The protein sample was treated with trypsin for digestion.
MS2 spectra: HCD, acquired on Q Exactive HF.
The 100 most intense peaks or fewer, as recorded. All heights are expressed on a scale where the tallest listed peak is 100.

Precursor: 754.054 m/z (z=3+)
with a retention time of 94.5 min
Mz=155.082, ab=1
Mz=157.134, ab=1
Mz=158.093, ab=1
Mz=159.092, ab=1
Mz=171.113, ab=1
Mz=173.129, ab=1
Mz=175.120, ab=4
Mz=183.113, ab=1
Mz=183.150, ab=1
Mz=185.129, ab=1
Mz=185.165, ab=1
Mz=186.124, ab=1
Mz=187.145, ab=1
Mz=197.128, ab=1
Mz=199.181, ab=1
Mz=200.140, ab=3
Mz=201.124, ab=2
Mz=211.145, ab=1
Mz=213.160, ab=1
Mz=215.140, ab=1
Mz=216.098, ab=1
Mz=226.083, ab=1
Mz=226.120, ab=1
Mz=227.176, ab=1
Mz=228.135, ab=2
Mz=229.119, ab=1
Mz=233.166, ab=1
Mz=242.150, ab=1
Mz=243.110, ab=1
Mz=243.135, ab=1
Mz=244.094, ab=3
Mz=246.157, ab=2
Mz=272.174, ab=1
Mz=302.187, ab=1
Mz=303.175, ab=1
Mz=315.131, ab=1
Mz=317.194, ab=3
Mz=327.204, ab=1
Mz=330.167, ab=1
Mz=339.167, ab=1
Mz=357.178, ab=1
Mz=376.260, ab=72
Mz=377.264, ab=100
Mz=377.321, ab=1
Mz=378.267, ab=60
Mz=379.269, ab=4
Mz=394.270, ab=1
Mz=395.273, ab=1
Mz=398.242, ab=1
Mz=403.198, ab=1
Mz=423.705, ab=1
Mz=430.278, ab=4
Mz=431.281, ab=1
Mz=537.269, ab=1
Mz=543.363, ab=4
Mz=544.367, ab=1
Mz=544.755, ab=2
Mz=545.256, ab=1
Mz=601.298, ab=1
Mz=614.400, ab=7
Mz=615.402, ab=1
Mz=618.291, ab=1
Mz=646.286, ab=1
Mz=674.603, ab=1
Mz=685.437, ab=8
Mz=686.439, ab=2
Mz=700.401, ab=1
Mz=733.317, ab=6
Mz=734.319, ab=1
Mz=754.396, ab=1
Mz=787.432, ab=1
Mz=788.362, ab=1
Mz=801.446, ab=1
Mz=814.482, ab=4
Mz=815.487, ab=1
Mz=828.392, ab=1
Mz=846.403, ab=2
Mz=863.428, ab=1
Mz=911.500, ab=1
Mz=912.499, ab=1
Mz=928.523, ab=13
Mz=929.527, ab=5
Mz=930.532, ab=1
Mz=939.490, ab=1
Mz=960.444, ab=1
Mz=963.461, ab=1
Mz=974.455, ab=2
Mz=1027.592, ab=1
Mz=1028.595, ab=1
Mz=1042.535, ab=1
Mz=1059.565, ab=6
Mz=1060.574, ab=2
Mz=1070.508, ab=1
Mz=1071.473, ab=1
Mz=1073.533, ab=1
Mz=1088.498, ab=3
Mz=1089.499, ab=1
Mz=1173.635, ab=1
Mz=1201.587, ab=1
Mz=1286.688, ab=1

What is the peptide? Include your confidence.
TPGFSGADLQNLMNEAAILAAR
Confidence: near certain

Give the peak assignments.
- y1, 175.120
- y2, 246.157
- y3, 317.194
- y4, 430.278
- y5, 543.363
- y6, 614.400
- y7, 685.437
- y8, 814.482
- y9, 928.523
- y10, 1059.565
- y12, 1286.688
- b4, 403.198
- b7, 618.291
- b8, 733.317
- b9, 846.403
- b10, 974.455
- b11, 1088.498
- b12, 1201.587
- y1-17, 158.093
- y9-17, 911.500
- y10-17, 1042.535
- b9-18, 828.392
- b11-17, 1071.473
- a2, 171.113
- a3, 228.135
- internal SGA, 216.098
- internal GAD, 244.094
- internal NEA, 315.131
- internal DLQ, 357.178
- y4 13C, 431.281
- y5 13C, 544.367
- y6 13C, 615.402
- y7 13C, 686.439
- b8 13C, 734.319
- y8 13C, 815.487
- y9-17 13C, 912.499
- y9 13C, 929.527
- y9 13C2, 930.532
- y10 13C, 1060.574
- b11 13C, 1089.499

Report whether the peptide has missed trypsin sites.
It has none.

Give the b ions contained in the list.
b4, b7, b8, b9, b10, b11 and b12.

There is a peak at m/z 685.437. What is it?
It is y7 at m/z 685.437: the last 7 residues (AAILAAR), charge 1+.

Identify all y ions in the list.
y1, y2, y3, y4, y5, y6, y7, y8, y9, y10 and y12.